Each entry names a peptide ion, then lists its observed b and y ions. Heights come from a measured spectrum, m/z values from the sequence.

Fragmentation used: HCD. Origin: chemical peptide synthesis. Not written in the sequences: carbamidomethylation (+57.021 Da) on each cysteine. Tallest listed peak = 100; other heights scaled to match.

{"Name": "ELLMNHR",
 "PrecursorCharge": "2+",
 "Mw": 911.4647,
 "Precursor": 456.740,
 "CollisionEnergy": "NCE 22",
 "peakList": [[175.119,14,"y1"],[243.134,57,"b2"],[279.134,10,"y4^2"],[312.178,15,"y2"],[335.676,74,"y5^2"],[392.218,24,"y6^2"],[426.221,44,"y3"],[557.261,85,"y4"],[670.345,100,"y5"],[738.360,2,"b6"],[783.429,3,"y6"]]}

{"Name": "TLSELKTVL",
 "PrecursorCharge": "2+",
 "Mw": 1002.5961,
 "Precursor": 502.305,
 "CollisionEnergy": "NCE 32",
 "peakList": [[132.102,100,"y1"],[215.139,95,"b2"],[231.170,7,"y2"],[302.171,10,"b3"],[332.218,3,"y3"],[336.700,1,"b6^2"],[387.224,13,"b7^2"],[431.214,6,"b4"],[460.313,40,"y4"],[544.298,5,"b5"],[573.397,32,"y5"],[672.393,55,"b6"],[702.440,9,"y6"],[773.440,31,"b7"],[789.472,74,"y7"],[902.556,2,"y8"]]}

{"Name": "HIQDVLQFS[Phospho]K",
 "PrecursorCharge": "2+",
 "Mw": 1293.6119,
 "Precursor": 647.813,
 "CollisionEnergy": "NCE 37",
 "peakList": [[147.113,14,"y1"],[251.150,100,"b2"],[297.156,4,"b5^2"],[314.111,5,"y2"],[379.209,9,"b3"],[491.261,30,"b8^2"],[494.236,42,"b4"],[593.304,53,"b5"],[702.322,2,"y5"],[706.388,30,"b6"],[834.447,14,"b7"],[916.418,1,"y7"],[981.515,2,"b8"]]}

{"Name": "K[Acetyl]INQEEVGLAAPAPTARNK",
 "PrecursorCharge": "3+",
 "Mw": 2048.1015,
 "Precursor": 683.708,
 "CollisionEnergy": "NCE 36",
 "peakList": [[147.113,2,"y1"],[284.197,5,"b2"],[343.701,22,"y6^2"],[392.695,2,"b6^2"],[398.240,4,"b3"],[427.746,10,"y8^2"],[442.230,9,"b7^2"],[463.264,5,"y9^2"],[470.740,11,"b8^2"],[488.294,2,"y4"],[526.298,5,"b4"],[589.342,6,"y5"],[655.341,6,"b5"],[686.394,39,"y6"],[757.432,13,"y7"],[784.384,16,"b6"],[854.484,100,"y8"],[883.452,9,"b7"],[925.521,18,"y9"],[940.473,26,"b8"],[996.559,17,"y10"],[1053.557,3,"b9"],[1109.643,5,"y11"],[1166.664,9,"y12"]]}

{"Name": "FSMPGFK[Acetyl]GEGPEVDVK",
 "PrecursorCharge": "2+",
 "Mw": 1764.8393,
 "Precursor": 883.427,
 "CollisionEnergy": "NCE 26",
 "peakList": [[147.113,3,"y1"],[235.108,3,"b2"],[246.181,6,"y2"],[361.208,4,"y3"],[460.277,2,"y4"],[623.819,1,"y11^2"],[686.372,2,"y6"],[700.856,100,"y13^2"],[743.393,6,"y7"],[766.377,15,"y14^2"],[837.396,2,"b7"],[872.436,1,"y8"],[929.457,15,"y9"],[1099.563,7,"y10"],[1246.631,2,"y11"],[1303.653,4,"y12"],[1400.706,14,"y13"]]}

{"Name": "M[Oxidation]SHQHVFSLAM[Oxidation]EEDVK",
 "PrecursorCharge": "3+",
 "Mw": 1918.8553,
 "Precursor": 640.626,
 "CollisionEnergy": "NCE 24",
 "peakList": [[147.113,16,"y1"],[235.075,5,"b2"],[246.181,42,"y2"],[319.129,20,"b5^2"],[361.208,5,"y3"],[368.663,71,"b6^2"],[372.134,2,"b3"],[383.668,5,"y6^2"],[419.187,13,"y7^2"],[442.198,60,"b7^2"],[475.729,8,"y8^2"],[485.714,56,"b8^2"],[490.251,21,"y4"],[500.192,3,"b4"],[519.245,12,"y9^2"],[542.256,29,"b9^2"],[577.774,38,"b10^2"],[592.779,15,"y10^2"],[619.293,100,"y5"],[637.251,43,"b5"],[642.313,5,"y11^2"],[651.292,17,"b11^2"],[710.842,3,"y12^2"],[715.813,8,"b12^2"],[736.320,24,"b6"],[766.329,41,"y6"],[774.872,5,"y13^2"],[780.334,7,"b13^2"],[837.366,64,"y7"],[837.848,62,"b14^2"],[843.401,13,"y14^2"],[883.388,9,"b7"],[886.917,4,"y15^2"],[887.382,8,"b15^2"],[950.450,20,"y8"],[970.420,7,"b8"],[1037.482,47,"y9"],[1083.504,4,"b9"],[1154.541,3,"b10"],[1184.550,37,"y10"],[1283.619,1,"y11"]]}

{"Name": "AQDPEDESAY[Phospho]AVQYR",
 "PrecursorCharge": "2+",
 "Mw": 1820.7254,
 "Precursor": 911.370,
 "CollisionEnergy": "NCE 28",
 "peakList": [[175.119,6,"y1"],[200.103,14,"b2"],[315.130,18,"b3"],[338.182,12,"y2"],[466.241,21,"y3"],[541.225,5,"b5"],[565.309,8,"y4"],[636.346,14,"y5"],[656.252,3,"b6"],[754.309,100,"y12^2"],[785.295,11,"b7"],[811.822,15,"y13^2"],[872.327,5,"b8"],[879.376,23,"y6"],[950.413,24,"y7"],[1037.445,52,"y8"],[1166.488,18,"y9"],[1281.515,27,"y10"],[1356.499,2,"b12"],[1410.557,7,"y11"],[1507.610,34,"y12"],[1622.637,12,"y13"]]}

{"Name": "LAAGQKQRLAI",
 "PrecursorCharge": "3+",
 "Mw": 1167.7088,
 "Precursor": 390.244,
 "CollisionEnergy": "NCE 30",
 "peakList": [[132.102,19,"y1"],[185.128,22,"b2"],[203.139,8,"y2"],[364.742,7,"y6^2"],[427.254,31,"b8^2"],[428.772,7,"y7^2"],[457.283,25,"y8^2"],[472.324,14,"y4"],[492.801,67,"y9^2"],[519.314,5,"b10^2"],[528.320,100,"y10^2"],[600.383,34,"y5"],[728.478,36,"y6"],[853.500,5,"b8"],[856.536,6,"y7"],[913.558,10,"y8"]]}

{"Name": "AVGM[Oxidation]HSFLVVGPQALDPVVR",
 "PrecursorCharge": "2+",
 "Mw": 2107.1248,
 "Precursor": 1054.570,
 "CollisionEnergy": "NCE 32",
 "peakList": [[175.119,15,"y1"],[228.134,5,"b3"],[375.170,2,"b4"],[470.309,100,"y4"],[512.229,7,"b5"],[585.336,4,"y5"],[599.261,6,"b6"],[698.420,2,"y6"],[746.329,5,"b7"],[859.413,11,"b8"],[867.489,4,"y16^2"],[958.482,13,"b9"],[994.568,17,"y9"],[1051.589,49,"y10"],[1057.550,11,"b10"],[1114.571,4,"b11"],[1150.658,35,"y11"],[1249.726,21,"y12"],[1362.810,10,"y13"],[1509.879,12,"y14"],[1596.911,10,"y15"],[1638.831,3,"b16"]]}

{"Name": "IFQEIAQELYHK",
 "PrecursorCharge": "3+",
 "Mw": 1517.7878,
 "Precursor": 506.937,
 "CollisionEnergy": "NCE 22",
 "peakList": [[147.113,5,"y1"],[261.160,31,"b2"],[389.218,5,"b3"],[444.732,5,"y7^2"],[447.235,3,"y3"],[501.274,11,"y8^2"],[518.261,3,"b4"],[560.319,3,"y4"],[565.796,18,"y9^2"],[629.825,100,"y10^2"],[631.345,7,"b5"],[689.362,5,"y5"],[703.359,89,"y11^2"],[817.420,3,"y6"],[888.457,5,"y7"],[1001.541,2,"y8"],[1130.584,2,"y9"]]}

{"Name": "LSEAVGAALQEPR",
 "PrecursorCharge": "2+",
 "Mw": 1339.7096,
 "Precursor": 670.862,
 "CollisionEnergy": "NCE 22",
 "peakList": [[201.123,5,"b2"],[272.172,14,"y2"],[330.166,6,"b3"],[401.203,33,"b4"],[470.764,2,"y9^2"],[500.271,27,"b5"],[529.273,16,"y4"],[557.293,5,"b6"],[570.804,35,"y11^2"],[614.320,4,"y12^2"],[628.330,7,"b7"],[642.357,18,"y5"],[699.367,8,"b8"],[713.394,26,"y6"],[784.431,16,"y7"],[812.451,6,"b9"],[841.453,100,"y8"],[940.510,31,"b10"],[1011.558,10,"y10"],[1069.552,6,"b11"],[1140.601,5,"y11"],[1227.633,2,"y12"]]}

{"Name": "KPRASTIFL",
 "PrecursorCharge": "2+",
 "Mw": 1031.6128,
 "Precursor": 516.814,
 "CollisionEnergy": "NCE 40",
 "peakList": [[132.102,43,"y1"],[226.155,2,"b2"],[270.666,2,"b5^2"],[279.170,83,"y2"],[321.190,21,"b6^2"],[377.732,20,"b7^2"],[382.256,9,"b3"],[451.266,5,"b8^2"],[453.293,4,"b4"],[540.325,5,"b5"],[580.334,4,"y5"],[641.373,70,"b6"],[754.457,100,"b7"],[807.472,2,"y7"],[901.525,19,"b8"],[904.525,18,"y8"]]}

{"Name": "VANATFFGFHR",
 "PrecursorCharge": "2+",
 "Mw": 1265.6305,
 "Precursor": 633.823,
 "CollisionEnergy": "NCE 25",
 "peakList": [[171.113,27,"b2"],[175.119,15,"y1"],[285.156,33,"b3"],[312.178,14,"y2"],[356.193,23,"b4"],[405.706,1,"y6^2"],[456.230,9,"y7^2"],[457.241,10,"b5"],[459.246,7,"y3"],[491.748,7,"y8^2"],[516.268,32,"y4"],[548.770,79,"y9^2"],[584.288,50,"y10^2"],[604.309,6,"b6"],[663.336,61,"y5"],[810.405,82,"y6"],[911.452,100,"y7"],[982.489,35,"y8"],[1092.526,7,"b10"],[1096.532,40,"y9"],[1167.569,7,"y10"]]}